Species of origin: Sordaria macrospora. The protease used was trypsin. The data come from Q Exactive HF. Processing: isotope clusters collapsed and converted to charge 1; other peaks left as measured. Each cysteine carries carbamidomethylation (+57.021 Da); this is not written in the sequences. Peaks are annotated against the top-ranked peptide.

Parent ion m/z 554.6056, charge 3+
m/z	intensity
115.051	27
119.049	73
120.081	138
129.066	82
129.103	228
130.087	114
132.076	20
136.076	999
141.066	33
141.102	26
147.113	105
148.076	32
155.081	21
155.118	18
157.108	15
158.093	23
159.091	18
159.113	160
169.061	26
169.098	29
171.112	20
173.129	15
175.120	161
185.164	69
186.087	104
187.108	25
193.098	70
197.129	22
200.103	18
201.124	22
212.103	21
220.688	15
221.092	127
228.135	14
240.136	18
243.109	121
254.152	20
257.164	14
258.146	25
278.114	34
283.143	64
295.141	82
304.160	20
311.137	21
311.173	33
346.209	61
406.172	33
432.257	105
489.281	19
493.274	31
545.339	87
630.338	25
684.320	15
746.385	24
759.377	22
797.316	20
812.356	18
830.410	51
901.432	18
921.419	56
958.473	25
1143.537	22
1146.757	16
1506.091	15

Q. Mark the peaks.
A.
mz,ion
147.11,y1+ +K
346.21,y3+ +AQ
493.27,y4+ +F
630.34,y5+ +H
759.38,y6+ +E
830.41,y7+ +A
958.47,y9+ +GA
1143.54,y12+ +GGA
221.09,b2+ +YG
278.11,b3+ +G
406.17,b4+ +Q
129.10,y1-H2O+
130.09,y1-NH3+
258.15,y2-NH3+
193.10,a2+
115.05,int. GG
129.07,int. GA
158.09,int. GQ-CO
171.11,int. LG
186.09,int. GQ
200.10,int. AQ
228.14,int. LGG
243.11,int. GGQ
120.08,imm F
136.08,imm Y

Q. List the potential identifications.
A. YGGQLGGAGAAEHFAQK
Confidence in the match: secure, 99%
Lower-ranked matches: nothing close

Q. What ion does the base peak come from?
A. m/z 136.076 is identified as imm Y, representing the immonium ion of tyrosine.